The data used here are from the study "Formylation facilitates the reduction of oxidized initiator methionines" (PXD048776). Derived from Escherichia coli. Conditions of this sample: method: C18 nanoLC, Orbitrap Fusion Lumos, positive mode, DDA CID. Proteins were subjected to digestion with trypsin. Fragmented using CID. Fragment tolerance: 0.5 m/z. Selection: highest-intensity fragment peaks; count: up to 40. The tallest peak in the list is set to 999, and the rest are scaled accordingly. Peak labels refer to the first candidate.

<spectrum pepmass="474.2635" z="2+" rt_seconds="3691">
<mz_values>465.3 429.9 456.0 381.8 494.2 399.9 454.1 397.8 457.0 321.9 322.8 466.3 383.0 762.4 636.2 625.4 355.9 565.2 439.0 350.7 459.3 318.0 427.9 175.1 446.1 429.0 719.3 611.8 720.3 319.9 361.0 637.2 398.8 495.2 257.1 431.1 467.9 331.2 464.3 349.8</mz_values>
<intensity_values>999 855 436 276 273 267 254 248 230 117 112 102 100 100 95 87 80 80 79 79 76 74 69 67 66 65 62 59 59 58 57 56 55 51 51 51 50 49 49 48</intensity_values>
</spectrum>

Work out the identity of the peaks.
465.3 precursor-H2O(2+)
494.2 y4
454.1 b5
636.2 y6
565.2 y5
495.2 y4 13C
331.2 y3

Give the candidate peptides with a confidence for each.
(-17.03)-QTVAAYIAK [90%]

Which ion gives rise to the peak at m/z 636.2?
The m/z 636.2 peak is y6, meaning the last 6 residues (AAYIAK), charge 1+.